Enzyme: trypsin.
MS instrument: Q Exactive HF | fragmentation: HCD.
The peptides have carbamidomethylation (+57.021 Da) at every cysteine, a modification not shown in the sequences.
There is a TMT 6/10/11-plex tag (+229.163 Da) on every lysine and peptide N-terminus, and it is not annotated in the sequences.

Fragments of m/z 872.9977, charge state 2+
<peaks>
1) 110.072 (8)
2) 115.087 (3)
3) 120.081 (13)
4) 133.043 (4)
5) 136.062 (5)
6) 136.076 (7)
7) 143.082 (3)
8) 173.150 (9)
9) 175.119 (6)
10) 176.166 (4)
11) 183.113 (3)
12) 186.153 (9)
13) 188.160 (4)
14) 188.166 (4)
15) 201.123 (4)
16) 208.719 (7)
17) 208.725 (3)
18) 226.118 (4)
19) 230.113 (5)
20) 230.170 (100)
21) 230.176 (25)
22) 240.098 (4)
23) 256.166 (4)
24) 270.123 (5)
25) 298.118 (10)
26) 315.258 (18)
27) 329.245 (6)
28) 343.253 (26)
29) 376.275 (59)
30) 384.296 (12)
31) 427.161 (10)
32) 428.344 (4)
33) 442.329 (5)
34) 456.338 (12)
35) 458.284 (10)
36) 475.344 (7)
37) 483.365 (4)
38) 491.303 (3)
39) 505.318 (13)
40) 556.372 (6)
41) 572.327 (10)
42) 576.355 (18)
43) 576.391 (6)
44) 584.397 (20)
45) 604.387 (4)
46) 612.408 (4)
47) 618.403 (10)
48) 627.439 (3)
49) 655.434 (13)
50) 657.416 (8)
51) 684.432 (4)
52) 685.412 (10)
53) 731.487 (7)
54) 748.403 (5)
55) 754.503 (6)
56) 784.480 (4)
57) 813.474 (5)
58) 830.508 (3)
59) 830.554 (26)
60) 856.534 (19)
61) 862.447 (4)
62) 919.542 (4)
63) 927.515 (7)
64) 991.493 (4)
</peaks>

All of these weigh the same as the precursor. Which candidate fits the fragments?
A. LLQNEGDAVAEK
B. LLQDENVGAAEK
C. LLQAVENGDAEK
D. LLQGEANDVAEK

C (LLQAVENGDAEK). Matches among the b and y ions: 6 for A, 6 for B, 11 for C and 6 for D.

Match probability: 0.99
Peak identities: y1 at 376.275, y2 at 505.318, y3 at 576.355, y5 at 748.403, y6 at 862.447, y7 at 991.493, b1 at 343.253, b2 at 456.338, b3 at 584.397, b4 at 655.434, b5 at 754.503, a1 at 315.258, a2 at 428.344, a4 at 627.439, cleaved tag at 230.170